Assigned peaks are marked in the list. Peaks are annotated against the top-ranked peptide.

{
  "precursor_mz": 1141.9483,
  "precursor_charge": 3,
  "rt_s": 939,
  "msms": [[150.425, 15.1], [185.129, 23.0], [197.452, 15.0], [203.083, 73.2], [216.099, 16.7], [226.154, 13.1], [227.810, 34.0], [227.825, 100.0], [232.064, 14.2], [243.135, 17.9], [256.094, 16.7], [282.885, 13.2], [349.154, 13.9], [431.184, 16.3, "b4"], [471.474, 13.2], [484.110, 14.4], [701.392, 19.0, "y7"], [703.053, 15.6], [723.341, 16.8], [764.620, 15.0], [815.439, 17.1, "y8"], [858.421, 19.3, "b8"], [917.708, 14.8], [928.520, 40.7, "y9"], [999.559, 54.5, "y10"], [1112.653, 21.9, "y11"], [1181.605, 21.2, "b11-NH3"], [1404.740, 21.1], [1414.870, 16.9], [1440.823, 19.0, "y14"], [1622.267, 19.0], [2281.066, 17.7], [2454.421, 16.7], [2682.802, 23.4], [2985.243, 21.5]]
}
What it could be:
1. SVDEITNVINLIKDVSDQTNLLALNAAIEAAR	90%
Elemental formula: C147H251N41O52; Calculated monoisotopic mass: 3422.8257 Da; Precursor error: -0.8 ppm; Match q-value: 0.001; Neutral mass: 3422.823 Da; Stretches of unproven order: S1-E4, I5-V8, I9-Q18, T19-L21, A26-R32

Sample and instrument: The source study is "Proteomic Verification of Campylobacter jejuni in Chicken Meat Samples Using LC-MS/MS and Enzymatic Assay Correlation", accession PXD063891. The sample was prepared from Campylobacter jejuni. The proteins had been digested by trypsin. Acquisition was done on Orbitrap Exploris 240.